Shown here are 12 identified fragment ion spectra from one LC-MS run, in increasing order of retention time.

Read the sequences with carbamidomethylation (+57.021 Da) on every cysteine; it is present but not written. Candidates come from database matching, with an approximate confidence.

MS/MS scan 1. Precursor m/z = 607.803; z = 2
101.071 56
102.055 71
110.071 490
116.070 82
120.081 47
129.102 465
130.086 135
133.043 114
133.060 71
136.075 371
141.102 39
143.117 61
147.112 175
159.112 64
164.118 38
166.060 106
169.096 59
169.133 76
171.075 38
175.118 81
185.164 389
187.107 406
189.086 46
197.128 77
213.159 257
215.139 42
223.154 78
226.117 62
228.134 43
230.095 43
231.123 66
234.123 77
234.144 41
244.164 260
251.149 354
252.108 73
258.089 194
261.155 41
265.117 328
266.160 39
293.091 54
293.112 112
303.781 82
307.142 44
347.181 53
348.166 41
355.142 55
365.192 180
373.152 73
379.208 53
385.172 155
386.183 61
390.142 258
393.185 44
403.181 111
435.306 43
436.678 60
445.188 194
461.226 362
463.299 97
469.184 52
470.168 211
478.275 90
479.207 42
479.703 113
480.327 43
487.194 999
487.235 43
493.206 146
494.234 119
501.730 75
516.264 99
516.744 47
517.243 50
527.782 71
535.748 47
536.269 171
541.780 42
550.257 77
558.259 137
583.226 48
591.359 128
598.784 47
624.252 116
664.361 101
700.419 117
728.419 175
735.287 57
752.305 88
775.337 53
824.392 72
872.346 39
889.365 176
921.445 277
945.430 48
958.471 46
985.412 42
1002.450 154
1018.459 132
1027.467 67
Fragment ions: y4 (487.194), imm(H) (110.071), a2 (185.164), y3 (390.142), b2 (213.159), y4-NH3 (470.168), y7^2 (445.188), y7 (889.365), b6 (728.419), y8 (1002.450), b5 (591.359), a6 (700.419), y5 (624.252), imm(C(cam)) (133.043), internal HQH (403.181), internal LHQH (516.264), b4 (463.299), y6 (752.305), y8^2 (501.730), y1 (133.060), y7-NH3^2 (436.678), y6-NH3 (735.287), imm(Q) (101.071), internal PPC (355.142), y2 (293.091), internal LHQ (379.208), y4-H2O (469.184), a4 (435.306), b9^2 (541.780), y7-NH3 (872.346)
Proposed sequence: VILHQHPPCN 0.90
Elemental formula: C53H83N17O14S; Calculated monoisotopic mass: 1213.6026 Da; Backbone bonds with an ion: 8 of 9; Observed mass: 1213.591 Da

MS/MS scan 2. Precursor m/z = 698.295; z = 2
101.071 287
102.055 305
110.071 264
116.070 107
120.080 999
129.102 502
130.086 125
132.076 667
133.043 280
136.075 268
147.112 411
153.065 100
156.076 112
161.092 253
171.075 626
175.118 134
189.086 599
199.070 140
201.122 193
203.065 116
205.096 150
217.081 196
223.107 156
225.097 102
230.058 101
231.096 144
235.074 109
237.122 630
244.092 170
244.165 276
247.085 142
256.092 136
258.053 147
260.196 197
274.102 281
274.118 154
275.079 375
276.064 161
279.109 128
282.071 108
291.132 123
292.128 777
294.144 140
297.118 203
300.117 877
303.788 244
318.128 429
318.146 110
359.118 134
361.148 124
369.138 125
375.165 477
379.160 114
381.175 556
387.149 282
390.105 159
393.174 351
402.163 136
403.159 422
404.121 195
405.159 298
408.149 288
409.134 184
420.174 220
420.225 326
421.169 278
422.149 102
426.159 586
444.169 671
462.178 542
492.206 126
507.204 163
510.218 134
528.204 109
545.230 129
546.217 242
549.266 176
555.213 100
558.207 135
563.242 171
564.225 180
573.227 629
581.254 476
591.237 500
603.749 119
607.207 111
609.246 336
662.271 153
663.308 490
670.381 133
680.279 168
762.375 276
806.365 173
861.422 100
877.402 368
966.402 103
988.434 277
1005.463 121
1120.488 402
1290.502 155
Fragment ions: y1-H2O (129.102), y5 (663.308), y1 (147.112), y9 (1120.488), b2 (275.079), y7 (877.402), y3 (420.225), imm(E) (102.055), imm(Q) (101.071), imm(C(cam)) (133.043), y8-NH3 (988.434), y6 (762.375), y2 (260.196), y4 (549.266), b3 (390.105), b2-NH3 (258.053), a2 (247.085), y1-NH3 (130.086), y8 (1005.463)
Proposed sequence: NCDQDVNECLK via the M+1 peak 0.90
Elemental formula: C53H87N17O23S2; Calculated monoisotopic mass: 1393.5602 Da; Backbone bonds with an ion: 9 of 10; Observed mass: 1394.575 Da (M+1 peak)

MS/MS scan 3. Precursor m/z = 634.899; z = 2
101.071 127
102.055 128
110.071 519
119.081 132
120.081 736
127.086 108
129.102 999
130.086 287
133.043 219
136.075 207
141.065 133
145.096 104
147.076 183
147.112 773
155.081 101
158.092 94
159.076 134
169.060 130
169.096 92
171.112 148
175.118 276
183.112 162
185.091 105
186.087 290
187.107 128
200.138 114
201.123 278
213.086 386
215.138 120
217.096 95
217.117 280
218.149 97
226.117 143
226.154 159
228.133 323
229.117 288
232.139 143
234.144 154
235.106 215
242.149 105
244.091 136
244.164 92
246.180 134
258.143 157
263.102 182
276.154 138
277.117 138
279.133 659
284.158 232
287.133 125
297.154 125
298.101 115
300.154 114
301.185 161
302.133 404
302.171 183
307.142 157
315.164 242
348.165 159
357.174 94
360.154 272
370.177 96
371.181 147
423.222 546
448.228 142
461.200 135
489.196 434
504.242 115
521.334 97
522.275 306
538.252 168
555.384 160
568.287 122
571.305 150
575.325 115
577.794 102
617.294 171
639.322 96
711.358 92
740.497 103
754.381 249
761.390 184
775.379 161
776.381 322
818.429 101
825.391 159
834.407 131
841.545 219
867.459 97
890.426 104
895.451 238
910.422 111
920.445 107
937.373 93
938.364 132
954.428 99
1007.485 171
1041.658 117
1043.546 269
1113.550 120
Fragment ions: y1-H2O (129.102), y1 (147.112), b2 (228.133), y1-NH3 (130.086), b3 (315.164), y8 (841.545), y5 (555.384), y2 (246.180), b3-H2O (297.154), y10 (1041.658), a2 (200.138), y7 (740.497), y10^2 (521.334)
Proposed sequence: LNSLTGKPVIVK 0.85
Elemental formula: C58H105N15O16; Calculated monoisotopic mass: 1267.7864 Da; Backbone bonds with an ion: 7 of 11; Observed mass: 1267.783 Da

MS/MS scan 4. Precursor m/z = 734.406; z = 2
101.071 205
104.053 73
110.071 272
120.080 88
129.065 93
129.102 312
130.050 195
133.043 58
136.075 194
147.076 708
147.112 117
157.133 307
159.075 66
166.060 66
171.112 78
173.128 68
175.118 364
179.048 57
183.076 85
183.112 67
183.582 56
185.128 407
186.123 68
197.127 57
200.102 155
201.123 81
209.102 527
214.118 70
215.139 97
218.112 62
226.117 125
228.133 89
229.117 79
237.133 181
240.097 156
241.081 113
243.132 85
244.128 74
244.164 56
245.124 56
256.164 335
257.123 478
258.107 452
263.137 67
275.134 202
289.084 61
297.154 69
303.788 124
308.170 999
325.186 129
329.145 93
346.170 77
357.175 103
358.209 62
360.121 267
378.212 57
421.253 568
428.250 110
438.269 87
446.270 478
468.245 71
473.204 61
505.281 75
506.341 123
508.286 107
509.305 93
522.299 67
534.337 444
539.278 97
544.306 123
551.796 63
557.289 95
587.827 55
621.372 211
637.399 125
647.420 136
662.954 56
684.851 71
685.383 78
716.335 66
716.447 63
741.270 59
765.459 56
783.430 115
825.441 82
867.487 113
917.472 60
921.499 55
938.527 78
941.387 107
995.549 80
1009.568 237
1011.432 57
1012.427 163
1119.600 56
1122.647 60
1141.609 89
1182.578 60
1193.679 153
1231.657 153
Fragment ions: y1 (147.076), y2-H2O (257.123), y2-NH3 (258.107), b2 (185.128), b3 (256.164), a2 (157.133), b10 (1009.568), imm(Q) (101.071), y2 (275.134), y1-NH3 (130.050), b12 (1193.679), internal PLN (325.186), internal AAT-H2O (226.117), y7 (783.430), b5 (428.250), b6-H2O (539.278), b6 (557.289), y3-NH3 (329.145), internal PLNIA (509.305), y1-H2O (129.065), y10 (1141.609), internal PLNI (438.269), b7 (685.383), y3 (346.170), b10^2 (505.281), internal AAT (244.128), b11 (1122.647)
Proposed sequence: ALAATEKPLNIAQQ 0.90
Elemental formula: C64H110N18O21; Calculated monoisotopic mass: 1466.8093 Da; Backbone bonds with an ion: 10 of 13; Observed mass: 1466.797 Da

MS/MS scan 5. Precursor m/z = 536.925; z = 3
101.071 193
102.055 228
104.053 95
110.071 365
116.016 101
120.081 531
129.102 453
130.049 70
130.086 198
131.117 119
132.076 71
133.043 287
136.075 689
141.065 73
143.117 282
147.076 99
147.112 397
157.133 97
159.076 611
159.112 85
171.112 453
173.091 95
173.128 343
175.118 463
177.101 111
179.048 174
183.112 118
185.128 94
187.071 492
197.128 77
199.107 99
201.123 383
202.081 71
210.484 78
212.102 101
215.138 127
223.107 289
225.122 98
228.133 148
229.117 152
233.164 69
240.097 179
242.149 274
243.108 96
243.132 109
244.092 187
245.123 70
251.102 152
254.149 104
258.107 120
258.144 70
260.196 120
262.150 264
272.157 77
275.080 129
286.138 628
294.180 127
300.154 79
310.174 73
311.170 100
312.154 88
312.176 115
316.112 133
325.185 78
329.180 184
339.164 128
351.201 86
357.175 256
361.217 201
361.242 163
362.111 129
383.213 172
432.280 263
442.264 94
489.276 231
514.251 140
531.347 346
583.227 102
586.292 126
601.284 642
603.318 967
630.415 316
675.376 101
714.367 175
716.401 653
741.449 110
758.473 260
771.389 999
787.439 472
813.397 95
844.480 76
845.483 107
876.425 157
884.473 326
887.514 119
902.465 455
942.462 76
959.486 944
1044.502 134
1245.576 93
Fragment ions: y7 (771.389), imm(Y) (136.075), y5 (601.284), y1 (175.118), b2 (201.123), imm(H) (110.071), a2 (173.128), y8 (884.473), imm(C(cam)) (133.043), y6 (714.367), y3 (383.213), y4 (514.251), y9 (1044.502), internal SNC (362.111), b2-H2O (183.112), y2 (312.176), imm(M) (104.053), y11 (1245.576), internal GIS (258.144)
Proposed sequence: ISYSNCLGISMAHR 0.99
Elemental formula: C67H109N21O21S2; Calculated monoisotopic mass: 1607.7548 Da; Backbone bonds with an ion: 11 of 13; Observed mass: 1607.753 Da

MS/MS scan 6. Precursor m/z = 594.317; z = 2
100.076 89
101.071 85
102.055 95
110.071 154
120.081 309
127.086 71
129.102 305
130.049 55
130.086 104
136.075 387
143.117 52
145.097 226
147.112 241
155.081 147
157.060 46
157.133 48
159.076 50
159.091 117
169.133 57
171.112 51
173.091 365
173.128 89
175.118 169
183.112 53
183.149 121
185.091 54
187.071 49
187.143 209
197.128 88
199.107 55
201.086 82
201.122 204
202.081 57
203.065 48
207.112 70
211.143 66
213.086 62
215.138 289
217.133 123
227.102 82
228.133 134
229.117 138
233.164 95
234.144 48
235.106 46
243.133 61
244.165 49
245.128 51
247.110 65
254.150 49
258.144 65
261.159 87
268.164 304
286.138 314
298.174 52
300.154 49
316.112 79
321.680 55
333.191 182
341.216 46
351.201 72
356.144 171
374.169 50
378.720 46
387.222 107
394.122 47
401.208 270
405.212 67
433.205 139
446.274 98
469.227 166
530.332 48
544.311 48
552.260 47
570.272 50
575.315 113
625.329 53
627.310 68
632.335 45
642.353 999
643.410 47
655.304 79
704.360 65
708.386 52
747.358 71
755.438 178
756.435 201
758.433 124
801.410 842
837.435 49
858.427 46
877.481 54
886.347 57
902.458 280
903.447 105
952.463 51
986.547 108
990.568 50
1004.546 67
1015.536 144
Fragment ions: y6 (801.410), b2 (173.091), y1-H2O (129.102), b3-H2O (268.164), y7 (902.458), y6^2 (401.208), y1 (147.112), a2 (145.097), y2 (333.191), internal PEE (356.144), internal PEEL (469.227), b2-H2O (155.081), y8 (1015.536), imm(W) (159.091), y4 (575.315), b4 (387.222), y1-NH3 (130.086), y3 (446.274), imm(E) (102.055), internal PEELW (655.304), y5 (704.360), b8-H2O (837.435)
Proposed sequence: ATLTPEELWK 0.99
Elemental formula: C55H86N12O17; Calculated monoisotopic mass: 1186.6234 Da; Backbone bonds with an ion: 8 of 9; Observed mass: 1186.619 Da

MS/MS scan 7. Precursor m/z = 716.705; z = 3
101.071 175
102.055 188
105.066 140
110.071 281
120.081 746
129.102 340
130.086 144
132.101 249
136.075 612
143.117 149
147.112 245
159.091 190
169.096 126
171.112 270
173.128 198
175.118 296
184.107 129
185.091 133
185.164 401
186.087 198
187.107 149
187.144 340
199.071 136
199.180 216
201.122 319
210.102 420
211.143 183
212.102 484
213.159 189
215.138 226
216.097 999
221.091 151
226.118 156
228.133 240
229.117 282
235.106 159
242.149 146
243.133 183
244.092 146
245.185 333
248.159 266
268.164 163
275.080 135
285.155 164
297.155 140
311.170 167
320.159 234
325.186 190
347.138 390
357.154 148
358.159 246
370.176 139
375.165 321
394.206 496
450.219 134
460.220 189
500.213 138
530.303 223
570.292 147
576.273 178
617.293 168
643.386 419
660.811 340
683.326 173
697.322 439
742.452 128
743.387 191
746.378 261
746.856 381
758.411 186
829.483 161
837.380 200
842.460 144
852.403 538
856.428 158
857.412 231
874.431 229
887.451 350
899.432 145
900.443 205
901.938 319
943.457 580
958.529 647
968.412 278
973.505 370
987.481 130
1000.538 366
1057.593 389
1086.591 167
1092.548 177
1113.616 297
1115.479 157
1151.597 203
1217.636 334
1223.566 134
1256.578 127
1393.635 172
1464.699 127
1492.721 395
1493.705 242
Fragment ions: imm(F) (120.081), b18-H2O^2 (943.457), b16^2 (852.403), b13^2 (697.322), a2 (185.164), b14 (1492.721), b14^2 (746.856), y2 (245.185), b17^2 (901.938), imm(H) (110.071), y1 (132.101), b8 (900.443), b2 (213.159), imm(Q) (101.071), b13 (1393.635), internal VPN (311.170), b9 (987.481), b12 (1256.578)
Proposed sequence: VLFSHSQTSPGDHVPNVTIL 0.99
Elemental formula: C96H150N26O30; Calculated monoisotopic mass: 2147.1011 Da; Backbone bonds with an ion: 10 of 19; Observed mass: 2147.093 Da

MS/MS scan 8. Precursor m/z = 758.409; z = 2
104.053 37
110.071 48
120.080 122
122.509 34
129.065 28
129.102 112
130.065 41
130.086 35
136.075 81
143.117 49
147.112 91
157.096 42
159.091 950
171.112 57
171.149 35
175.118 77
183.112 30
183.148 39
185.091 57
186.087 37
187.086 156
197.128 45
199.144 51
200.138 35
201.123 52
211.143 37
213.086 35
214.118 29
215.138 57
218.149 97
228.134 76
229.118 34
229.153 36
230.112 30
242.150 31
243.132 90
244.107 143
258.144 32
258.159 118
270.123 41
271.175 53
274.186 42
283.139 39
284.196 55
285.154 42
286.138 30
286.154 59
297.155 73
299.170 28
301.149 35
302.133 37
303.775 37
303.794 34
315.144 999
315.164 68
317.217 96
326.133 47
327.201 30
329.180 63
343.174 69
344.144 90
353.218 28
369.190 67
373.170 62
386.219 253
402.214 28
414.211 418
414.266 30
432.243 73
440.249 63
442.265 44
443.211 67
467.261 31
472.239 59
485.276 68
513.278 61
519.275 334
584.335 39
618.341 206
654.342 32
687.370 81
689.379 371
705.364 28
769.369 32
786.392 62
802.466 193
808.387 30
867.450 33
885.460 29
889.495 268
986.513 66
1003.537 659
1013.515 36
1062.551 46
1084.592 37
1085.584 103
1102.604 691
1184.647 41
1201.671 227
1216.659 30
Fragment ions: b3 (315.144), imm(W) (159.091), y11 (1102.604), y10 (1003.537), b4 (414.211), y7 (689.379), y5 (519.275), y9 (889.495), a4 (386.219), y12 (1201.671), y6 (618.341), y8 (802.466), internal GW (244.107), internal WV-CO (258.159), y1-H2O (129.102), y11-NH3 (1085.584), y2 (218.149), y3 (317.217), y1 (147.112), y4 (432.243), internal NSI-H2O (297.155), internal GWV (343.174), internal NSI (315.164), y10-NH3 (986.513), internal AVSD (373.170), b5 (513.278), internal WV (286.154), internal AV (171.112), internal IAV (284.196), y2-NH3 (201.123), internal VV (199.144), internal AV-CO (143.117), y12-NH3 (1184.647), internal VNS-H2O (283.139), internal VSD (302.133), internal VNS (301.149), y2-H2O (200.138), internal VV-CO (171.149), y1-NH3 (130.086), internal AVS (258.144), internal DVA (286.138), internal VN (214.118), b2 (129.065)
Proposed sequence: AGWVVNSIAVSDVAK 0.99
Elemental formula: C68H110N18O21; Calculated monoisotopic mass: 1514.8093 Da; Backbone bonds with an ion: 13 of 14; Observed mass: 1514.803 Da

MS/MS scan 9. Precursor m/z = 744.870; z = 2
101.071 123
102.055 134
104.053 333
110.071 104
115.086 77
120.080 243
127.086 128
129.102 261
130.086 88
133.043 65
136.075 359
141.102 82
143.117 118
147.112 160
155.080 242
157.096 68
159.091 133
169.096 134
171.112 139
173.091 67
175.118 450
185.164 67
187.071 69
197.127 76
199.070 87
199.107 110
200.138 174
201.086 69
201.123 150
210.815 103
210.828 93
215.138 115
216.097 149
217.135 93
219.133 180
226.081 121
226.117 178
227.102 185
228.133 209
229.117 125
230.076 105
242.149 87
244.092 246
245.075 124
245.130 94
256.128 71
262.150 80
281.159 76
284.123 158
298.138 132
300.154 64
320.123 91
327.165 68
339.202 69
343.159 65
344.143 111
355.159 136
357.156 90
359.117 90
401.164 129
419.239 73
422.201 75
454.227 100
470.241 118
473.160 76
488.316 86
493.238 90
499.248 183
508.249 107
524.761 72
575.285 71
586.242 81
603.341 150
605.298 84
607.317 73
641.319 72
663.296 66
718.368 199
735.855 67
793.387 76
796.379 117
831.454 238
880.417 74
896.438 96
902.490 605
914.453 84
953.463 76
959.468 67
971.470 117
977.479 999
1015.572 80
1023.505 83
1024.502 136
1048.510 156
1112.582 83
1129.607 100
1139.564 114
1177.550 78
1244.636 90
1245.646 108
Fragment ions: y8 (977.479), y1 (175.118), a2 (129.102), imm(F) (120.080), internal GPE (284.123), y9 (1048.510), internal GPEA (355.159), imm(E) (102.055), imm(W) (159.091), internal PEA (298.138), y4 (508.249), b6-H2O (493.238), y10 (1177.550), y6 (793.387), b5-H2O (422.201), y5 (607.317), y9^2 (524.761), internal APS (256.128), b2 (157.096), y8-H2O (959.468), p-NH3^2 (735.855)
Proposed sequence: GVGPEAPSWVAFDR via the M+1 peak 0.99
Elemental formula: C68H98N18O20; Calculated monoisotopic mass: 1486.7205 Da; Backbone bonds with an ion: 8 of 13; Observed mass: 1487.725 Da (M+1 peak)

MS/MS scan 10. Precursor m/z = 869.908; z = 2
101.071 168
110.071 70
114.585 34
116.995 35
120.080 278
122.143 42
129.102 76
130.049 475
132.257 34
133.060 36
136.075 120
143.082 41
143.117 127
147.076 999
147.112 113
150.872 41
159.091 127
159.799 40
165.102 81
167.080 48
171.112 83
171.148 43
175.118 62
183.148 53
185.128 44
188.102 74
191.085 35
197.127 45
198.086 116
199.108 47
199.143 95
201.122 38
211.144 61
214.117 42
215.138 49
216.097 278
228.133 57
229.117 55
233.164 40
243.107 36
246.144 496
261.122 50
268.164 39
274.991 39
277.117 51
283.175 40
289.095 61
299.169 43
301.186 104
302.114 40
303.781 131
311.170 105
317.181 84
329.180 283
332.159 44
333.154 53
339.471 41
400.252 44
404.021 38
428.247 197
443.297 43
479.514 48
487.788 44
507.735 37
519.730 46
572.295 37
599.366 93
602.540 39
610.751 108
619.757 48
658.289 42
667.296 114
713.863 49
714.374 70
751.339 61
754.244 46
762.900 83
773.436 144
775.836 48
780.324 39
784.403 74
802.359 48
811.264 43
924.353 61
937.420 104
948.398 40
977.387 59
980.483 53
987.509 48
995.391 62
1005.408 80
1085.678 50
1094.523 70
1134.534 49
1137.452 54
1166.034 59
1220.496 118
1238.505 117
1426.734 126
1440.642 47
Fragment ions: y1 (147.076), y2 (246.144), y1-NH3 (130.049), b3 (329.180), b2 (216.097), b4 (428.247), imm(Q) (101.071), internal AV-CO (143.117), imm(Y) (136.075), b12-H2O (1220.496), b12 (1238.505), b2-H2O (198.086), b3-H2O (311.170), a3 (301.186), y3 (317.181), internal AV (171.112), b10-NH3 (1005.408), a2 (188.102), y2-H2O (228.133), y2-NH3 (229.117), b11 (1137.452), internal TL (215.138), b8 (802.359), internal TL-H2O (197.127), a4 (400.252), internal LA (185.128), y3-H2O (299.169), internal AA (143.082), b9-NH3 (948.398), b6 (572.295)
Proposed sequence: NTLVGSDDYGDTLAAVQ 0.99
Elemental formula: C73H115N19O30; Calculated monoisotopic mass: 1737.8057 Da; Backbone bonds with an ion: 10 of 16; Observed mass: 1737.801 Da

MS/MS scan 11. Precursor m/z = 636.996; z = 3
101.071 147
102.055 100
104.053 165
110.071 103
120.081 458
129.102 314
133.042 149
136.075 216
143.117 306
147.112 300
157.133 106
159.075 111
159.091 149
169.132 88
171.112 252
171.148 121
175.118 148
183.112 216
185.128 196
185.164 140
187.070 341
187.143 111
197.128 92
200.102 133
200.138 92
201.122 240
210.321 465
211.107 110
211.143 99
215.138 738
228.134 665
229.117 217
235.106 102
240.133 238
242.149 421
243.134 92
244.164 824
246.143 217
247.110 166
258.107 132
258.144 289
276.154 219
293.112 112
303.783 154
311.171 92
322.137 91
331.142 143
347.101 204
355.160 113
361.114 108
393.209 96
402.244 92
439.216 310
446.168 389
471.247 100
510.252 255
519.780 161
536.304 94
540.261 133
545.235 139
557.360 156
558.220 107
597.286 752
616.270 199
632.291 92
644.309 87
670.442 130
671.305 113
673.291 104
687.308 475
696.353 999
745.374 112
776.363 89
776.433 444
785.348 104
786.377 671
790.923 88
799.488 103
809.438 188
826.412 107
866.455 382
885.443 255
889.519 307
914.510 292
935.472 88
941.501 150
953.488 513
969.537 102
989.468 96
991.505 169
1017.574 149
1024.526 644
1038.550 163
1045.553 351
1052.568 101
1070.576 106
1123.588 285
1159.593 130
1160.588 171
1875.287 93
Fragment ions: y6 (696.353), y5 (597.286), b8 (786.377), y10 (1024.526), y9 (953.488), b7 (687.308), b3 (242.149), internal VDCA (446.168), y8 (866.455), y1-H2O (129.102), y3 (439.216), y1 (147.112), y2-H2O (258.144), y11 (1123.588), y4 (510.252), b9 (885.443), y2 (276.154), imm(Y) (136.075), internal DCA (347.101), b6 (616.270), y7 (809.438), imm(C(cam)) (133.042), a2 (101.071), internal CAV (331.142), y3-H2O^2 (211.107), imm(E) (102.055), internal SAY (322.137), y15-NH3^2 (776.363), y9-H2O (935.472)
Proposed sequence: AGIVDCAVVASGIVSAYEK 0.99
Elemental formula: C83H137N21O28S; Calculated monoisotopic mass: 1907.9663 Da; Backbone bonds with an ion: 14 of 18; Observed mass: 1907.966 Da

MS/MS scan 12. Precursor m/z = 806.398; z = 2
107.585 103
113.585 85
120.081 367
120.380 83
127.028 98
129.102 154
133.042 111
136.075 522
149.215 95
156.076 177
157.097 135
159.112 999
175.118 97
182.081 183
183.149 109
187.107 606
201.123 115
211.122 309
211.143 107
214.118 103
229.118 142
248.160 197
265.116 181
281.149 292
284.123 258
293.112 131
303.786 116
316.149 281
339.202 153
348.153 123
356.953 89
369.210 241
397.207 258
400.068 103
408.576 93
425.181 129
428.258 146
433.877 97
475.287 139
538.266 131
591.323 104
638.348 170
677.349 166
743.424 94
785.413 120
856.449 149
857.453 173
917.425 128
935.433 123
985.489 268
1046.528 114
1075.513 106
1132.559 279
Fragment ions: a2 (159.112), b2 (187.107), imm(Y) (136.075), imm(F) (120.081), b3 (316.149), y9 (1132.559), y8 (985.489), y2 (248.160), internal EY-CO (265.116), y7 isotope (857.453), y5 (638.348), y1-H2O (129.102), y7 (856.449), internal VE (229.118), y4 (475.287), internal EY (293.112), internal FYNL (538.266), internal FYN (425.181), internal FEA (348.153), y6 (785.413), internal VE-CO (201.123)
Proposed sequence: SVEYFEAFYNLTK via the M+1 peak 0.90
Elemental formula: C77H107N15O23; Calculated monoisotopic mass: 1609.7664 Da; Backbone bonds with an ion: 9 of 12; Observed mass: 1610.781 Da (M+1 peak)

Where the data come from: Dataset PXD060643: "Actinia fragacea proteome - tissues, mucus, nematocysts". The sample was taken from Actinia fragacea. The sample: extract: SDT buffer protein extract, trypsin digest. Enzymatic digestion was performed using trypsin. Instrument: Q Exactive HF (fragmentation by HCD).